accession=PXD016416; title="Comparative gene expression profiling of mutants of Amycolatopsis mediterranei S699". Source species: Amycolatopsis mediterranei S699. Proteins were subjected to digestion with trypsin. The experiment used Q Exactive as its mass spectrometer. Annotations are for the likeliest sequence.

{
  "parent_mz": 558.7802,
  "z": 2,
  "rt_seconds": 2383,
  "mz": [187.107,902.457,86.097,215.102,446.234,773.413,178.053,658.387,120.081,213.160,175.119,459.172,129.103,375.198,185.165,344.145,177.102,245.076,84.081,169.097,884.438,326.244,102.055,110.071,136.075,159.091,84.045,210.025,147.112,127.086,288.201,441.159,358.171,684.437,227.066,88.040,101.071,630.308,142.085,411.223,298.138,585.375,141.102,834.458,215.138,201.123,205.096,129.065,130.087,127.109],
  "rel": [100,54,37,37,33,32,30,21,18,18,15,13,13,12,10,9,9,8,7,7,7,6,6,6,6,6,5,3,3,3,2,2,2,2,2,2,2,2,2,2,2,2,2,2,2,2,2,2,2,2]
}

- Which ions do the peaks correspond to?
  175.12: y1 +R, 375.20: y3 +AE, 446.23: y4 +A, 658.39: y6 +VL, 773.41: y7 +D, 902.46: y8 +E, 215.10: b2 +DV, 344.15: b3 +E, 459.17: b4 +D, 358.17: y3-NH3, 884.44: y8-H2O, 441.16: b4-H2O, 88.04: a1, 187.11: a2, 185.17: internal VL-CO, 213.16: internal VL, 227.07: internal ED-H2O, 245.08: internal ED, 84.05: E-H2O immonium, 86.10: L/I immonium, 102.06: E immonium

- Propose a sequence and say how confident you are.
  1. DVEDVLAAER (99%)

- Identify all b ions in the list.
  b2, b3 and b4.